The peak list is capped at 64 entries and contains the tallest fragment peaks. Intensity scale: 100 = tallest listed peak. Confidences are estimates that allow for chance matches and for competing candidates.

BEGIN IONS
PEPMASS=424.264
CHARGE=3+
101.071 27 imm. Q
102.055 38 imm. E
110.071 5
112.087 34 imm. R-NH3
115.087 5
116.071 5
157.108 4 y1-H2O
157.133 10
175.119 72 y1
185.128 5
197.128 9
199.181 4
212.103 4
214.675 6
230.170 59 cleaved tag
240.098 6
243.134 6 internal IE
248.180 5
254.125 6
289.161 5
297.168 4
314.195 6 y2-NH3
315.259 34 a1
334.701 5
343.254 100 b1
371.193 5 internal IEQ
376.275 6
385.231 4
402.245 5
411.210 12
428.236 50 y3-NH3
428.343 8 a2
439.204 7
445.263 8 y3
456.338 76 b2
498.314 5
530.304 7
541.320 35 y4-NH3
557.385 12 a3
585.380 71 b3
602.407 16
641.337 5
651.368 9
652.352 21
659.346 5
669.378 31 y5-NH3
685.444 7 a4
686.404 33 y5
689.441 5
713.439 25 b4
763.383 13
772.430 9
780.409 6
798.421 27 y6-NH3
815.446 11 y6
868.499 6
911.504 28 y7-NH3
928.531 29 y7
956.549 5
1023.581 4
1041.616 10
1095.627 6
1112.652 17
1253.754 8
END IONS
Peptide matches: {"[TMT6plex]-IIEQLNRR": "99%"}
Modified residues: a TMT 6/10/11-plex tag on the N-terminus
Monoisotopic mass: 1269.7720 Da
Backbone bonds with an ion: 6 of 7
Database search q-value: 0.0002
Order not shown by the fragments: N6-R7

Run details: The sample was prepared from Staphylococcus aureus. The sample: tmt mix: ticagrelor doses and temperatures (2D thermal proteome profiling). Peptides were generated by digestion with trypsin. The experiment used Q Exactive as its mass spectrometer.